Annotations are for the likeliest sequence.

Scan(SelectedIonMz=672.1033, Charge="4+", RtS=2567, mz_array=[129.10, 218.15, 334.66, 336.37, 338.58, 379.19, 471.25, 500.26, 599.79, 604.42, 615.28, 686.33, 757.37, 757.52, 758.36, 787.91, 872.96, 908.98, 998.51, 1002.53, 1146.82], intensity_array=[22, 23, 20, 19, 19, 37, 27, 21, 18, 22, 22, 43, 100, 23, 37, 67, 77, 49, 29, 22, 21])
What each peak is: 129.10 y1-H2O; 218.15 y2; 334.66 b8-H2O++; 379.19 b9++; 471.25 b11++; 615.28 b7; 686.33 b8; 757.37 b9; 787.91 y15++; 872.96 y17++; 998.51 b12; 1002.53 y9
Candidate: RAGGDASAALAGLGALSDEIKALDEDAK [0.90]
Modifications: none
Elemental formula: C112H189N33O43
Error: +8.3 ppm
Bonds covered: 8 of 27
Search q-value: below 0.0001
Protein match: Serine--tRNA ligase (serS, A0A4V0YRA5)
Position in protein: 63-90
Observed mass: 2684.384 Da

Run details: Cleavage enzyme: trypsin. Instrument: Orbitrap Exploris 480 (fragmentation by HCD).